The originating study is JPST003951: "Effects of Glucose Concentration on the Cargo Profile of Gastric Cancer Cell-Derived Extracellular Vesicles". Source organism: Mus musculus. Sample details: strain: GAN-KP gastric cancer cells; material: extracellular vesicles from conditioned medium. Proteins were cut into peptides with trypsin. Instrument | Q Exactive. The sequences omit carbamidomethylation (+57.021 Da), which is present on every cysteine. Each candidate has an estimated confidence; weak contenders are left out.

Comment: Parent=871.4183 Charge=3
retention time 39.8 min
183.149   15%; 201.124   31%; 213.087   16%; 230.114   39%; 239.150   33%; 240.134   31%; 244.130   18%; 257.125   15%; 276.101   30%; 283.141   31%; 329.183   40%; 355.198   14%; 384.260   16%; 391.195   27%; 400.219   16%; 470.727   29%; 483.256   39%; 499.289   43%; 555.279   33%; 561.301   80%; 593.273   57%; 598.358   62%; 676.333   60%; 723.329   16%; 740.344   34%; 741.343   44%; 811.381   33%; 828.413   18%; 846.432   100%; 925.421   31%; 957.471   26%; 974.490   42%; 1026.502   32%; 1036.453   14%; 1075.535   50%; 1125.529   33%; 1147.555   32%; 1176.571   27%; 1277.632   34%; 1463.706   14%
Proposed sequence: TVQTAAANAASTAATSAAQNAFKGNQM[+15.9949] - 90%
PTMs: oxidation on M27 | Formula: C106H174N34O41S | Theoretical neutral mass: 2611.2296 Da | Bond coverage: 6 of 26 | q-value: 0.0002 | Source protein: Secretory carrier-associated membrane protein 1 (Scamp1, Q8K021) | Species: Mus musculus | Order not fixed by the main ion series: T1-V2, T4-Q19, K23-M27
Assigned peaks: {"593.27": "y5", "329.18": "b3", "483.26": "b5-H2O", "230.11": "y2-CH4SO", "740.34": "y6", "811.38": "y7", "555.28": "b6-NH3", "925.42": "y8", "201.12": "b2", "276.10": "y2-H2O", "244.13": "internal TAA", "400.22": "internal VQTA", "257.13": "internal AAN", "1036.45": "y9-NH3"}